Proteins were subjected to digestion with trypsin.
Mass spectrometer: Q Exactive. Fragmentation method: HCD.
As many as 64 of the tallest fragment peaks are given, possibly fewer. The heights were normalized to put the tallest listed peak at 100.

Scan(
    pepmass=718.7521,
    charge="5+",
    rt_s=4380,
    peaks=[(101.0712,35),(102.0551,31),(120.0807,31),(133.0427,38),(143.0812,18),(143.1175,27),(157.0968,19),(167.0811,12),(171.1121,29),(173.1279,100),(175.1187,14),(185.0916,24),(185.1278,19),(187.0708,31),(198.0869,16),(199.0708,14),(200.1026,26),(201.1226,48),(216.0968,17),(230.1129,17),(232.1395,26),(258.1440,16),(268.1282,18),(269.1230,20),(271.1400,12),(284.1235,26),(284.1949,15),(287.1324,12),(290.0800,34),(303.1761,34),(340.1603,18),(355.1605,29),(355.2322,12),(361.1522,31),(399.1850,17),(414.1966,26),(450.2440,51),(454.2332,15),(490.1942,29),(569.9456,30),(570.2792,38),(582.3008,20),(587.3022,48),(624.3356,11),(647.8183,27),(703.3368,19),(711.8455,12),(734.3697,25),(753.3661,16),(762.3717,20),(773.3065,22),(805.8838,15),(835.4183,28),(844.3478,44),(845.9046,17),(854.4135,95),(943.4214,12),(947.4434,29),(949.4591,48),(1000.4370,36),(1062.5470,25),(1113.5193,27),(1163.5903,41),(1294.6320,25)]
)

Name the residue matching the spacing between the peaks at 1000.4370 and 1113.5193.
Spacing 113.0823 -> leucine or isoleucine (L/I), residue mass 113.0841.

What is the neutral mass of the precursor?
Take the m/z, subtract 1.00728, multiply what remains by 5, and you get 3588.724 Da.

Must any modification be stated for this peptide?
Yes - carbamidomethylation on C3.

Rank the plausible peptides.
SLC[Carbamidomethyl]EPGEAVGLLAAQSIGEPSTQMTLNTFHFAGR - 99%

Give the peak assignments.
mz,ion
101.0712,immonium Q
102.0551,immonium E
120.0807,immonium F
133.0427,immonium C(cam)
143.0812,int. AA
143.1175,int. AV-CO
157.0968,int. VG
167.0811,int. PS-H2O
171.1121,int. AV
173.1279,a2
175.1187,y1
185.0916,int. PS
185.1278,int. LA
187.0708,int. GE
198.0869,int. QS-H2O
200.1026,int. AQ
201.1226,b2
216.0968,int. QS
230.1129,int. TQ
232.1395,y2
258.1440,int. SIG
269.1230,int. AQS-H2O
271.1400,int. AAQ
284.1235,int. EPG
284.1949,int. GLL
287.1324,int. AQS
290.0800,int. C[Carbamidomethyl]E
303.1761,y3
355.1605,int. PGEA
355.2322,int. GLLA
361.1522,b3
414.1966,int. PSTQ
450.2440,y4
490.1942,b4
569.9456,y15³⁺
570.2792,y5-NH3
582.3008,y10²⁺
587.3022,y5
647.8183,y11²⁺
703.3368,y12-NH3²⁺
711.8455,y12²⁺
734.3697,y6
753.3661,y13-H2O²⁺
762.3717,y13²⁺
773.3065,b7
805.8838,y14²⁺
835.4183,y7
844.3478,b8
845.9046,y15-NH3²⁺
854.4135,y15²⁺
943.4214,b9
947.4434,y17²⁺
949.4591,y8
1000.4370,b10
1062.5470,y9
1113.5193,b11
1163.5903,y10
1294.6320,y11

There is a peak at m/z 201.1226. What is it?
You are looking at b2 at m/z 201.1226, which corresponds to the first 2 residues (SL), charge 1+.

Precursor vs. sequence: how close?
We calculate m/z 718.7541, so the error is -2.8 ppm.